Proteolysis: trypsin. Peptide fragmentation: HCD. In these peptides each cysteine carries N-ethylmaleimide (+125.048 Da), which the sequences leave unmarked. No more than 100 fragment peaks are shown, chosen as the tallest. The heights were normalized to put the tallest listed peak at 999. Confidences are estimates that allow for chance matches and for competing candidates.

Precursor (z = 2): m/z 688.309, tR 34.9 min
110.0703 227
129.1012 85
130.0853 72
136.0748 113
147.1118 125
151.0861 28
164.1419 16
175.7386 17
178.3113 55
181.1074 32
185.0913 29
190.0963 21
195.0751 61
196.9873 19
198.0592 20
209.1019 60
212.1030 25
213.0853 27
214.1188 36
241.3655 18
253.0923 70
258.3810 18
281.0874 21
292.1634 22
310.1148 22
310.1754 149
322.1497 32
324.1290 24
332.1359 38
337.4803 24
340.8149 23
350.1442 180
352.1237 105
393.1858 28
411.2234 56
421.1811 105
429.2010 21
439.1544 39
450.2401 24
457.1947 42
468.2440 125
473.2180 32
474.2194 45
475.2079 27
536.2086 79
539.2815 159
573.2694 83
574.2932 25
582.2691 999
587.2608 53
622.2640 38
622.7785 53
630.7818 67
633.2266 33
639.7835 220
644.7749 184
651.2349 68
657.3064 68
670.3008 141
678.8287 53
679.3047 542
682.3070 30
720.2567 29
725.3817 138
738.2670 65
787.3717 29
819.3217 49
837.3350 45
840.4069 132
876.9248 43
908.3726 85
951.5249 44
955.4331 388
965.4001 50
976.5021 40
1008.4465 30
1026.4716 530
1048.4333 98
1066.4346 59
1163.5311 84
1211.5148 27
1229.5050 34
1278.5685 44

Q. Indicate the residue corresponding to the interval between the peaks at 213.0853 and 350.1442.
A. A gap of 137.0589 fits histidine (H), residue mass 137.0589.

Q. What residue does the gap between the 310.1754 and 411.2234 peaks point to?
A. Gap of 101.0480 observed, consistent with residue mass 101.0477 for threonine (T).

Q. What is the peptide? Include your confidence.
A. PDHADDSVAGTYK [99%]

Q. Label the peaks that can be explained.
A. 110.0703 is imm. H, 129.1012 is y1-18, 130.0853 is y1-17, 136.0748 is imm. Y, 147.1118 is y1, 181.1074 is int HA-28, 185.0913 is a2, 195.0751 is b2-18, 209.1019 is int HA, 213.0853 is b2, 253.0923 is int DH, 292.1634 is y2-18, 310.1754 is y2, 322.1497 is a3, 324.1290 is int DHA, 332.1359 is b3-18, 350.1442 is b3, 393.1858 is a4, 411.2234 is y3, 421.1811 is b4, 439.1544 is int DHAD, 468.2440 is y4, 536.2086 is b5, 539.2815 is y5, 582.2691 is y11^2, 630.7818 is y12-18^2, 633.2266 is b6-18, 639.7835 is y12^2, 651.2349 is b6, 679.3047 is p-18^2, 720.2567 is b7-18, 725.3817 is y7, 738.2670 is b7, 819.3217 is b8-18, 837.3350 is b8, 840.4069 is y8, 908.3726 is b9, 955.4331 is y9, 965.4001 is b10, 1026.4716 is y10, 1048.4333 is b11-18, 1066.4346 is b11, 1163.5311 is y11, 1229.5050 is b12

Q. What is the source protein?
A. BY PROTMAP: gi|472587754|gb|EMS25250.1| plasma membrane protein [Rhodosporidium toruloides NP11] gi|647398814|emb|CDR43048.1| RHTO0S07e07294g1_1 [Rhodosporidium toruloides] (FGENESH: predicted gene_7.234, A0A0K3CGC3, Rhodotorula toruloides), residues 49 to 61.

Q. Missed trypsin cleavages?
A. Missed cleavages: none.